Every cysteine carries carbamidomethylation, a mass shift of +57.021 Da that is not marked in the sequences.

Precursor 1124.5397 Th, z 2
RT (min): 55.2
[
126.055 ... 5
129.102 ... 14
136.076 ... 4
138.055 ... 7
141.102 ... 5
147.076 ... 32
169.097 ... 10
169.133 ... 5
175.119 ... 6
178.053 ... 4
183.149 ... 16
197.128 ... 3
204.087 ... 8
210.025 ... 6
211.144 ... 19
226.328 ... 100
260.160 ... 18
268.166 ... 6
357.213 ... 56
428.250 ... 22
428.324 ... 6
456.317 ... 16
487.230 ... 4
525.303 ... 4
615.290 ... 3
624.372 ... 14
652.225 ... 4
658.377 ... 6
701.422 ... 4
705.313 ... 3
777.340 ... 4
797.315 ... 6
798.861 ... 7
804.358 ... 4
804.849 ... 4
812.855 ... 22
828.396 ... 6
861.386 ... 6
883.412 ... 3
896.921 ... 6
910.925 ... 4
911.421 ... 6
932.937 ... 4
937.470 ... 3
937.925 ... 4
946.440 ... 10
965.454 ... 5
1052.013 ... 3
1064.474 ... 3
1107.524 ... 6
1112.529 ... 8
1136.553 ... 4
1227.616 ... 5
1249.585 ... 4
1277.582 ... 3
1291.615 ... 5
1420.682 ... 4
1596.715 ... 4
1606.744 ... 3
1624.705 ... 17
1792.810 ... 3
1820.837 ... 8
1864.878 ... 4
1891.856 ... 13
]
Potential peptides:
- DGKWQNVHFHCSGAPVAPLQ 0.99
Modifications: only the fixed ones
Elemental formula: C100H146N30O28S
Precursor mass error: +0.2 ppm
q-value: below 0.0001
Protein match: Calcium/calmodulin-dependent protein kinase type II subunit beta (Camk2b, P08413)
Position in protein: 523-542
Species: Rattus norvegicus
Precursor neutral mass: 2247.065 Da
Fragment matches: {"internal AP-CO": 141.102, "y1": 147.076, "internal AP": 169.097, "internal PV-CO": 169.133, "internal PL-CO": 183.149, "internal PV": 197.128, "internal PL": 211.144, "y2": 260.160, "internal APV": 268.166, "y3": 357.213, "y4": 428.250, "b4": 487.230, "b5": 615.290, "y6": 624.372, "b11(2+)": 705.313, "b13(2+)": 777.340, "b14(2+)": 812.855, "b7": 828.396, "b15(2+)": 861.386, "b16(2+)": 910.925, "b16(2+) isotope": 911.421, "a8": 937.470, "b17-NH3(2+)": 937.925, "b17(2+)": 946.440, "b8": 965.454, "b9": 1112.529, "y11": 1136.553, "b10": 1249.585, "y13": 1420.682, "a14": 1596.715, "b14": 1624.705, "b16": 1820.837, "b17": 1891.856}

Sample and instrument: The material is from Rattus norvegicus. Sample conditions: strain: Brown Norway; material: visual cortex; treatment: orchiectomy. Digestion was done with trypsin. Acquired on Orbitrap Exploris 480.